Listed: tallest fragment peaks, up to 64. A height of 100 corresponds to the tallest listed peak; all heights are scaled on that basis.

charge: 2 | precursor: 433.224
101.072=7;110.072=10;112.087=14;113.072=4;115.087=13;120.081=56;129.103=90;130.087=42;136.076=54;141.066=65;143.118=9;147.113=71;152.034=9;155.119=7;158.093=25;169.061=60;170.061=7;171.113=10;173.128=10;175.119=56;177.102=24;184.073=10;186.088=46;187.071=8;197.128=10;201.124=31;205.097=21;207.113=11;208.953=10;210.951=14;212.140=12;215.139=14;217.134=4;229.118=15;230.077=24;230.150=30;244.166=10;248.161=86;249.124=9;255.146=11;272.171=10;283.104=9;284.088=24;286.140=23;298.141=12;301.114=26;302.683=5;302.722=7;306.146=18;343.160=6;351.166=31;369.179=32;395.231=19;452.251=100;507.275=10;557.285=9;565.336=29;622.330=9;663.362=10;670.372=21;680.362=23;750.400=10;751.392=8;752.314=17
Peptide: ANDIGFTK (confidence 0.99)
Mods: none
Molecular formula: C38H60N10O13
Calculated mass: 864.4341 Da
Intensity explained: 62%
Backbone bonds with an ion: 6 of 7
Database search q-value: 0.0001
Protein match: Small ribosomal subunit protein uS14 (rps-29, Q9C2P2)
Protein positions: 47-54
Order not shown by the fragments: A1-N2
Peak annotations: 120.081 is Imm-F, 129.103 is y1-H2O, 130.087 is y1-NH3, 143.118 is internal IG-CO, 147.113 is y1, 158.093 is a2, 169.061 is b2-NH3, 171.113 is internal IG, 177.102 is internal GF-CO, 186.088 is b2, 201.124 is internal DI-CO, 205.097 is internal GF, 229.118 is internal DI, 230.077 is internal ND, 230.150 is y2-H2O, 248.161 is y2, 249.124 is internal FT, 283.104 is b3-H2O, 284.088 is b3-NH3, 286.140 is internal DIG, 301.114 is b3, 306.146 is internal GFT, 343.160 is internal NDI, 395.231 is y3, 452.251 is y4, 565.336 is y5, 680.362 is y6

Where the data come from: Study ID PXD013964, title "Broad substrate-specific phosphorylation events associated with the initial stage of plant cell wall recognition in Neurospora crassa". Sample source (organism): Neurospora crassa. Cleaved with trypsin. Instrument used: Q Exactive.